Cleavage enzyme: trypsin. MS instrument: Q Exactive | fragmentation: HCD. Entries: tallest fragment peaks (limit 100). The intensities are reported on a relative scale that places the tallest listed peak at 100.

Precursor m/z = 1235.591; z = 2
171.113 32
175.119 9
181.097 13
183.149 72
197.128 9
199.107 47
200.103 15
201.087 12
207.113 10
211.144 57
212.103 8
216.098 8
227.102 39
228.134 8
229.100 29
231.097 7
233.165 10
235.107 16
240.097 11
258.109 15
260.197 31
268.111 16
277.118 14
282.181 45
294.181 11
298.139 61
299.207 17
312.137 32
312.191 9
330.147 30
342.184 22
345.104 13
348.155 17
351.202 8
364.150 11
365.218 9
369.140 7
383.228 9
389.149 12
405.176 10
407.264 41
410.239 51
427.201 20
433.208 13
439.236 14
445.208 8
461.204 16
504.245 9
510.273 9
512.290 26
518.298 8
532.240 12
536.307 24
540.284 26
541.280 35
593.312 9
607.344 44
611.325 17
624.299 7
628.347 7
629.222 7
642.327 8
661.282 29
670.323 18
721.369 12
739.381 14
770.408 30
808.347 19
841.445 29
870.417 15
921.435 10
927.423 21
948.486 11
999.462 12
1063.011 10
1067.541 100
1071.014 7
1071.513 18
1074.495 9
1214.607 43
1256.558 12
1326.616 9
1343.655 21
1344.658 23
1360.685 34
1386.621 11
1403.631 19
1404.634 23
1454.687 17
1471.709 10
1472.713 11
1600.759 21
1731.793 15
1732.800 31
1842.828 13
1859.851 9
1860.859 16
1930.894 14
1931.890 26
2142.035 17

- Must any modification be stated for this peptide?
  Nope.

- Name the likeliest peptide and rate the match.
  TPMPIAQMEQEFPEAYAEFLK
Match probability: 0.99

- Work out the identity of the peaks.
  260.197 y2, 407.264 y3, 536.307 y4, 607.344 y5, 770.408 y6, 841.445 y7, 1067.541 y9, 1214.607 y10, 1343.655 y11, 1471.709 y12, 1600.759 y13, 1731.793 y14, 1859.851 y15, 1930.894 y16, 1071.014 y18^2, 199.107 b2, 330.147 b3, 427.201 b4, 540.284 b5, 611.325 b6, 739.381 b7, 870.417 b8, 999.462 b9, 1256.558 b11, 1403.631 b12, 518.298 y4-H2O, 1326.616 y11-NH3, 1454.687 y12-NH3, 1842.828 y15-NH3, 181.097 b2-H2O, 312.137 b3-H2O, 593.312 b6-H2O, 721.369 b7-H2O, 171.113 a2, 512.290 a5, 183.149 int(PI-CO), 200.103 int(AQ), 201.087 int(EA), 207.113 int(AY-CO), 211.144 int(PI), 227.102 int(PE), 229.100 int(PM), 235.107 int(AY), 240.097 int(EQ-H2O), 258.109 int(EQ), 277.118 int(EF), 282.181 int(PIA), 298.139 int(PEA), 342.184 int(MPI), 348.155 int(AEF), 364.150 int(EAY), 389.149 int(QME), 405.176 int(QEF), 410.239 int(PIAQ), 439.236 int(PMPI), 445.208 int(FPEA), 461.204 int(PEAY), 510.273 int(PMPIA), 532.240 int(PEAYA), 541.280 int(PIAQM), 661.282 int(PEAYAE), 670.323 int(PIAQME), 1071.513 y18^2 isotope, 1344.658 y11 isotope, 1404.634 b12 isotope, 1472.713 y12 isotope, 1860.859 y15 isotope, 1931.890 y16 isotope